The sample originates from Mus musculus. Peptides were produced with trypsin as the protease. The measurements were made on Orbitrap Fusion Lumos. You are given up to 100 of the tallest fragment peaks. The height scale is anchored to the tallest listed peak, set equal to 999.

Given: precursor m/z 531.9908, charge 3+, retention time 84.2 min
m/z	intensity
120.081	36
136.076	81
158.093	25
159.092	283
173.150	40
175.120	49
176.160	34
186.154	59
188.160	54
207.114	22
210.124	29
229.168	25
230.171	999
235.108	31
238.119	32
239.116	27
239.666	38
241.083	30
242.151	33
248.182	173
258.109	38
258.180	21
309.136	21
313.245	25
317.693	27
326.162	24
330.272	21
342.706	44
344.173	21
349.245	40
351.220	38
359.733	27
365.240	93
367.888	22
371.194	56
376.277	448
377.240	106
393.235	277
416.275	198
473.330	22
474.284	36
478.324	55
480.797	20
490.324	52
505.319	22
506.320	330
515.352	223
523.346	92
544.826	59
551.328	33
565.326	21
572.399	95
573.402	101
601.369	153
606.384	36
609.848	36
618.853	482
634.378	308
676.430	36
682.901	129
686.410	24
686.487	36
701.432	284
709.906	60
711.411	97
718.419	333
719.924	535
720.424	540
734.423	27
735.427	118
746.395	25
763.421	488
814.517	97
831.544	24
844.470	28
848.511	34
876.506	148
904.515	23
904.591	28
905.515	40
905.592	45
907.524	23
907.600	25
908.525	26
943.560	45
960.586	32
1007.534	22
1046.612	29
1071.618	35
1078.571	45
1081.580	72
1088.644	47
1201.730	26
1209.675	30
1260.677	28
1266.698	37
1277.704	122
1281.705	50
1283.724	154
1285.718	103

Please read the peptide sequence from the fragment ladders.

The 3+ precursor ion, m/z 531.9908, has neutral mass 1592.951 Da.

We read the y series from the C-terminus, starting from water plus a proton (19.018):
y1 376.277: +357.259 = K(+229.16)
y ion 831.544: +455.267 = a stretch that the mass alone does not identify
y ion 960.586: +129.042 = E
y ion 1088.644: +128.058 = Q
y ion 1201.730: +113.086 = L/I
From the last y ion up to MH+: 392.23 = Y with the terminal +229.16

b ions: N-terminus first, starting mass one proton (1.007):
b1 393.235: +392.228 = Y with the terminal +229.16
b2 506.320: +113.085 = L/I
b3 634.378: +128.058 = Q
b4 763.421: +129.043 = E
b5 876.506: +113.085 = L/I
Gap between the last b ion and the whole peptide (MH+, less water): 699.44 = a stretch that the mass alone does not identify

Given the precursor mass, the b ion at 876.506 and the y ion at 376.277 break bonds that are 342.18 apart: possibly R + W (order not shown)

Combined: (+229.16)-YLQEL(342.18 Da)K(+229.16). These steps give only the mass of each gap. Mass does not tell L from I, so L stands for either.

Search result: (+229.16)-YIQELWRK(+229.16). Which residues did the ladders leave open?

- WR: calculated 342.180, observed 342.18
Calculated mass 1592.944 Da; observed 1592.951 Da.

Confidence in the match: very strong
Peak labels: 376.28 is y(1), 359.73 is y(3)^2, 831.54 is y(4), 416.28 is y(4)^2, 960.59 is y(5), 480.80 is y(5)^2, 1088.64 is y(6), 544.83 is y(6)^2, 1201.73 is y(7), 601.37 is y(7)^2, 393.24 is b(1), 506.32 is b(2), 634.38 is b(3), 763.42 is b(4), 876.51 is b(5), 609.85 is b(7)^2, 515.35 is y(2)-NH3, 258.18 is y(2)-NH3^2, 701.43 is y(3)-NH3, 351.22 is y(3)-NH3^2, 814.52 is y(4)-NH3, 943.56 is y(5)-NH3, 1071.62 is y(6)-NH3, 746.40 is b(4)-NH3, 365.24 is a(1), 478.32 is a(2), 606.38 is a(3), 735.43 is a(4), 848.51 is a(5), 371.19 is internal IQE, 136.08 is imm(Y), 159.09 is imm(W), 230.17 is intact tag